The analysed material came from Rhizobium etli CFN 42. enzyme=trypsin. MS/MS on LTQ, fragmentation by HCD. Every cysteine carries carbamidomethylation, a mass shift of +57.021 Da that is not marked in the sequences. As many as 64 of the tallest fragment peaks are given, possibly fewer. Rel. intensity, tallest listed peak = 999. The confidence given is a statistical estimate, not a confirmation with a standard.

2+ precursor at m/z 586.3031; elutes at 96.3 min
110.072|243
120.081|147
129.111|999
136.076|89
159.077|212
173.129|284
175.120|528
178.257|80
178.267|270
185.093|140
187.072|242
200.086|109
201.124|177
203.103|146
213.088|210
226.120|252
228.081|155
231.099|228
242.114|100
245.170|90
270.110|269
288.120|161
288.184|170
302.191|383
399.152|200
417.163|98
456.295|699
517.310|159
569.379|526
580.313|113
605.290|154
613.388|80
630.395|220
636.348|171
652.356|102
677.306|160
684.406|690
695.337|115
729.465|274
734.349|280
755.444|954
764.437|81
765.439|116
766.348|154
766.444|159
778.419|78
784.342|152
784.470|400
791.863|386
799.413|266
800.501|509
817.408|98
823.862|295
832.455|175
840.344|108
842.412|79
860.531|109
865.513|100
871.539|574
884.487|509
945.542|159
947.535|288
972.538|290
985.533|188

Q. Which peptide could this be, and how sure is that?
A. DATEADLPAIR (99%)

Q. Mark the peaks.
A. a2 = 159.077, y1 = 175.120, b2 = 187.072, b3-H2O = 270.110, b3 = 288.120, b4-H2O = 399.152, b4 = 417.163, y4 = 456.295, y5 = 569.379, y6 = 684.406, y7 = 755.444, y8 = 884.487, y9 = 985.533

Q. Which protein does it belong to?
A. Probable phosphinothricin acetyltransferase (Antibiotic resistance) protein (RHE_CH01235, Q2KAU6), residues 9 to 19.

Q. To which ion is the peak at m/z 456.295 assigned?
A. The ion y4 gives the peak at m/z 456.295; it corresponds to the last 4 residues (PAIR), charge 1+.

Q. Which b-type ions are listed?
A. b2, b3 and b4.

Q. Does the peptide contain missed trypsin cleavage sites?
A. None.